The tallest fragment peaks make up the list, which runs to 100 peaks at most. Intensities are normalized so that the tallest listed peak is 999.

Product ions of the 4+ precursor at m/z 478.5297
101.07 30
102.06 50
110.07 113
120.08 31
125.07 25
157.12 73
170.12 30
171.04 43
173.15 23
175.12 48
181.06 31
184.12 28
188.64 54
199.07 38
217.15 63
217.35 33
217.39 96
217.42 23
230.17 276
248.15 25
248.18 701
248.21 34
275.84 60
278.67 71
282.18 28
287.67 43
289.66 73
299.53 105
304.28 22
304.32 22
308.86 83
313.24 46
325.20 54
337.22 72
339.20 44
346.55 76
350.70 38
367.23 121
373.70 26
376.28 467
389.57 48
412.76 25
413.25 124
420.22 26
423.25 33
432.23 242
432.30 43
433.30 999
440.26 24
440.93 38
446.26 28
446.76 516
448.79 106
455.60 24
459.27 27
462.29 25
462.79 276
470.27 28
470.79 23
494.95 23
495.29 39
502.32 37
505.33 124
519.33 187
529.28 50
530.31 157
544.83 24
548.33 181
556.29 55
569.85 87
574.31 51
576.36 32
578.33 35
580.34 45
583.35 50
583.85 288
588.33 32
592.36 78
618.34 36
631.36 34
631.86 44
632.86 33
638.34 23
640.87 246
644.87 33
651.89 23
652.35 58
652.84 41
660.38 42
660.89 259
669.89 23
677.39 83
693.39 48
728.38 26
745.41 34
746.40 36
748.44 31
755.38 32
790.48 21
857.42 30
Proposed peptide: [TMT6plex]-HQLQHVFSLSEK[TMT6plex]
Match probability: 60%
Other contenders: nothing close
Neutral mass: 1910.090 Da
Fragment matches: 376.28 is y1, 188.64 is y1^2, 505.33 is y2, 592.36 is y3, 470.27 is y6^2, 588.33 is y8^2, 652.35 is y9^2, 367.23 is b1, 184.12 is b1^2, 495.29 is b2, 248.15 is b2^2, 660.38 is b9^2, 287.67 is y3-H2O^2, 101.07 is immonium Q, 102.06 is immonium E, 110.07 is immonium H, 120.08 is immonium F, 230.17 is intact tag

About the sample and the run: The sample was prepared from Rattus norvegicus. Sample details: material: adenohypophysis; multiplexed conditions: negative control and GnRH (gonadorelin) treated. Protein digestion was performed with trypsin. Instrument used: Q Exactive HF. Fragmentation used: HCD.